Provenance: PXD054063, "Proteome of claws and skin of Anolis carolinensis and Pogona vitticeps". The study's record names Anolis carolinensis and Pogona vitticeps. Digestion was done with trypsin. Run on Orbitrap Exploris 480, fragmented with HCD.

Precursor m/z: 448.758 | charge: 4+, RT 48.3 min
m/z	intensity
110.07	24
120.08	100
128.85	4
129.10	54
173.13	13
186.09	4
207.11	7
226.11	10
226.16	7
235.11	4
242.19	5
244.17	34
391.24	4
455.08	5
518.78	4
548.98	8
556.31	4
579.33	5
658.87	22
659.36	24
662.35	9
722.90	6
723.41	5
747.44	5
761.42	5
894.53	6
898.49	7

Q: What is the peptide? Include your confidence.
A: FSIKPIAHHVSSPFPK, strong

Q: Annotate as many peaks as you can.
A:
- 110.07: H immonium
- 120.08: F immonium
- 129.10: y1-H2O
- 207.11: a2
- 226.16: y2-H2O
- 235.11: b2
- 242.19: internal-IK
- 244.17: y2
- 391.24: y3
- 548.98: y15³⁺
- 556.31: b5-NH3
- 658.87: y12²⁺
- 662.35: y6
- 722.90: y13²⁺
- 761.42: y7
- 894.53: b8
- 898.49: y8